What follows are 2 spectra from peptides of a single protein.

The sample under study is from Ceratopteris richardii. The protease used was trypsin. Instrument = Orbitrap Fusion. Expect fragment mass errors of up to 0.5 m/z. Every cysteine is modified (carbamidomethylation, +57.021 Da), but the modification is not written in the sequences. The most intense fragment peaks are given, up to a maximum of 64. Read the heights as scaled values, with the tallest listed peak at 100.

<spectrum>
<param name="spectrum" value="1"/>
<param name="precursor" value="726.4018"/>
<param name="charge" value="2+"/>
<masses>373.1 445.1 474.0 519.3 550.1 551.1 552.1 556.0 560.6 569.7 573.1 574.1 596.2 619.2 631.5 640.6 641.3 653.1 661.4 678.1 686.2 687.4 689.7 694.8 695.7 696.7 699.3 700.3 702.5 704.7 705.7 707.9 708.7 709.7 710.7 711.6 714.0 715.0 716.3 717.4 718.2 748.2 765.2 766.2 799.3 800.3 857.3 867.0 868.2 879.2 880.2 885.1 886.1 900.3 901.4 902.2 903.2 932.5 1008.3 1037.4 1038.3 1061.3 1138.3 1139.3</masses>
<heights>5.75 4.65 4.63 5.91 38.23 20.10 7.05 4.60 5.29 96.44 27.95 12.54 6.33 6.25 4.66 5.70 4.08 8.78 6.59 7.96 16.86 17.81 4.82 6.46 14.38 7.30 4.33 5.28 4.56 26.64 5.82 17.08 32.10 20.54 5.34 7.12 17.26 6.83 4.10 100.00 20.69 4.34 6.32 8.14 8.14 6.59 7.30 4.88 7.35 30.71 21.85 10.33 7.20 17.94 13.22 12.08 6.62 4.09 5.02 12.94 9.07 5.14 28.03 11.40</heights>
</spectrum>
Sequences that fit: {"GNAATHTLISLTPR": "99%"}
What each peak is:
373.1,y3
573.1,y5
686.2,y6
799.3,y7
900.3,y8
1037.4,y9
1138.3,y10
569.7,y10 2+
653.1,b7
766.2,b8
879.2,b9
556.0,y5-NH3
748.2,b8-H2O
1061.3,b11-H2O
717.4,prec-H2O 2+
574.1,y5 iso1
880.2,b9 iso1
901.4,y8 iso1
1038.3,y9 iso1
1139.3,y10 iso1

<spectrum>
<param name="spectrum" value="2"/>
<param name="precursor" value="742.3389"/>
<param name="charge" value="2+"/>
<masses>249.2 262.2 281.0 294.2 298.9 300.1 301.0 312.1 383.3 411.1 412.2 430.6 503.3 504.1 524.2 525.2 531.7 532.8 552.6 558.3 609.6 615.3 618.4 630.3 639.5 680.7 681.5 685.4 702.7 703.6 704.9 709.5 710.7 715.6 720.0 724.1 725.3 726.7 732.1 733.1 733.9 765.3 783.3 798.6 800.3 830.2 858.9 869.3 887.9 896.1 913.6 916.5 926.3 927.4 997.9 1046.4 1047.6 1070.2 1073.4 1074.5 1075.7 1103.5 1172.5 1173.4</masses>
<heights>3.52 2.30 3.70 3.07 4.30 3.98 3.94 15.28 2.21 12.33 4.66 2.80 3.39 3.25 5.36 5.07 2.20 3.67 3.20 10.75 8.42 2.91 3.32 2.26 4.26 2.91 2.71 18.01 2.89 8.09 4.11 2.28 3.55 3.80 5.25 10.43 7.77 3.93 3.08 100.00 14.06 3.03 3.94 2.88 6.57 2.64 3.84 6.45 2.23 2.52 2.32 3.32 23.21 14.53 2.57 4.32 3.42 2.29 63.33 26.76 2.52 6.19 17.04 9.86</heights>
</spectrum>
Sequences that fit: {"DPVVFGDDAETYR": "99%"}
What each peak is:
869.3,y7
926.3,y8
1073.4,y9
1172.5,y10
312.1,b3
411.1,b4
558.3,b5
615.3,b6
294.2,b3-H2O
733.1,prec-H2O 2+
412.2,b4 iso1
927.4,y8 iso1
1074.5,y9 iso1
1173.4,y10 iso1

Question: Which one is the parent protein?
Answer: Uncharacterized protein (KP509_21G072300, A0A8T2SBT5).

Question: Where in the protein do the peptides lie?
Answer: DPVVFGDDAETYR (446-458), GNAATHTLISLTPR (525-538).

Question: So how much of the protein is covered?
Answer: 27 of its 540 residues (5%).